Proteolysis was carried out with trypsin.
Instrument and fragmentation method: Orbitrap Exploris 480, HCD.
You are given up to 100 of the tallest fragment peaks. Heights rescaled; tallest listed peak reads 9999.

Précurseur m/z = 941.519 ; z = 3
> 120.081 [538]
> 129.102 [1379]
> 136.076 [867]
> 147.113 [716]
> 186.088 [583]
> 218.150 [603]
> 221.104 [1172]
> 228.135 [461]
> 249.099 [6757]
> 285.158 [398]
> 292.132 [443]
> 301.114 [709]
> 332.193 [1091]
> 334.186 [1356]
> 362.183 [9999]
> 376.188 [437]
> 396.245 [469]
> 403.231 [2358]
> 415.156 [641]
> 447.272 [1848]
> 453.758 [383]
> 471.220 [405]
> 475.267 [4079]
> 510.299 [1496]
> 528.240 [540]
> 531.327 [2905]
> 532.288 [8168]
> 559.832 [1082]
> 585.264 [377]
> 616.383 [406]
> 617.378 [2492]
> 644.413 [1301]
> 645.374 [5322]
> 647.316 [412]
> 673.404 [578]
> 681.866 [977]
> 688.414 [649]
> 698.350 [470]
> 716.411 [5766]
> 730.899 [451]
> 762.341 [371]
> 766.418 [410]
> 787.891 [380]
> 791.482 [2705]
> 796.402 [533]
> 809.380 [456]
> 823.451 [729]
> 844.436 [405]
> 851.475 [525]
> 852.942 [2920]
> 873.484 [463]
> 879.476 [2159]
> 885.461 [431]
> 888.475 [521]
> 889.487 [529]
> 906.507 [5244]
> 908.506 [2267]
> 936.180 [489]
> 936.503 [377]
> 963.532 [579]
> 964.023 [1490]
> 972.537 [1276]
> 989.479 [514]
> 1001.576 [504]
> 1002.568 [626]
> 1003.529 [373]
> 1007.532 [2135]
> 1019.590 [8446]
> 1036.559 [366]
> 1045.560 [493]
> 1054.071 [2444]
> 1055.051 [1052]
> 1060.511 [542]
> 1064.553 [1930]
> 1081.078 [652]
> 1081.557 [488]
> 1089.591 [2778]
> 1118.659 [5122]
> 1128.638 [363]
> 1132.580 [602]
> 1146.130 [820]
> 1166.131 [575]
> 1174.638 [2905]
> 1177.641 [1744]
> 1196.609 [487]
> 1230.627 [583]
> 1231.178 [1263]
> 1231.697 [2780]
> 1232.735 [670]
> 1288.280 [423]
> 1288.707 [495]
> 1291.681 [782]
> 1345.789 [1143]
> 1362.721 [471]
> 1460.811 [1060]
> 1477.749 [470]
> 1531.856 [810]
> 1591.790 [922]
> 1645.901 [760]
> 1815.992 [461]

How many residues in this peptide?
Peptide length = 26 residues.

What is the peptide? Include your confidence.
(pyro)-QHLLGLAYQGLNADNLVIDFIKANAK, 0.99

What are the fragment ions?
120.081  imm. F
129.102  y1-H2O
136.076  imm. Y
147.113  y1
186.088  int. QG
218.150  y2
221.104  a2
228.135  int. LN
249.099  b2
285.158  int. GLN
292.132  int. YQ
301.114  int. NAD
332.193  y3
334.186  a3
362.183  b3
376.188  int. IDF
396.245  y7 2+
403.231  y4
415.156  int. NADN
447.272  a4
453.758  y8 2+
475.267  b4
510.299  y9 2+
531.327  y5
532.288  b5
559.832  y10 2+
616.383  y11 2+
617.378  a6
644.413  y6
645.374  b6
673.404  y12 2+
681.866  b13 2+
688.414  a7
716.411  b7
787.891  b15-NH3 2+
791.482  y7
796.402  b15 2+
823.451  y15 2+
844.436  b16-NH3 2+
851.475  a8
852.942  b16 2+
879.476  b8
889.487  y8-NH3
906.507  y8
908.506  y17 2+
963.532  y18-H2O 2+
964.023  y18-NH3 2+
972.537  y18 2+
1001.576  y9-H2O
1002.568  y9-NH3
1007.532  b9
1019.590  y9
1036.559  a10
1045.560  y19-NH3 2+
1054.071  y19 2+
1064.553  b10
1081.557  b20-NH3 2+
1089.591  y20 2+
1118.659  y10
1146.130  y21 2+
1166.131  y22-NH3 2+
1174.638  y22 2+
1177.641  b11
1231.178  y23 2+
1291.681  b12
1345.789  y12
1362.721  b13
1460.811  y13
1477.749  b14
1531.856  y14
1591.790  b15
1645.901  y15
1815.992  y17